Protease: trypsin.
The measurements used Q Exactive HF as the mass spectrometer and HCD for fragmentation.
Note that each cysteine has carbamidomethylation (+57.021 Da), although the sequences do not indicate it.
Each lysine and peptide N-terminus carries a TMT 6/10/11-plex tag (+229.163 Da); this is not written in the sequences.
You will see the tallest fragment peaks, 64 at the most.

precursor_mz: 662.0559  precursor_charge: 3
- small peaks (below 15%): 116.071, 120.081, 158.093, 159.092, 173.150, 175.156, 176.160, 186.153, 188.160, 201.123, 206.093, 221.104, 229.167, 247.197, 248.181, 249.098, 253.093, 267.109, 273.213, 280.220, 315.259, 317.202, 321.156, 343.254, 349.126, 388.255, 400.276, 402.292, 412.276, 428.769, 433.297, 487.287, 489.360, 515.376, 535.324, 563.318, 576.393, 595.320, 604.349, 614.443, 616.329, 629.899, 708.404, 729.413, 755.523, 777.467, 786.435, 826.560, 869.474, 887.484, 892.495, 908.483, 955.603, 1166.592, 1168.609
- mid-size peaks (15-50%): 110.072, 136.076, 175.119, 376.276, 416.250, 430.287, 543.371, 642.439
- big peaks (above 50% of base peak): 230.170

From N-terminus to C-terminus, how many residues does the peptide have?
14 residues.

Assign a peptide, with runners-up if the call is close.
SILVIAEHDNSSLK
Assignment confidence: secure

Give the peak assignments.
230.170 → whole tag
110.072 → imm. H
642.439 → b4
376.276 → y1
543.371 → b3
430.287 → b2
317.202 → b1
755.523 → b5
489.360 → y2
253.093 → internal-HD
892.495 → y6
576.393 → y3
955.603 → b7
826.560 → b6
249.098 → internal-EH-H2O
777.467 → y5
402.292 → a2
515.376 → a3
614.443 → a4
412.276 → b2-H2O
604.349 → b9++
267.109 → internal-EH
201.123 → internal-SL

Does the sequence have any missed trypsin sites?
No, none.

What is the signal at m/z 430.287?
The annotation at m/z 430.287 is b2, which stands for the first 2 residues (SI), charge 1+.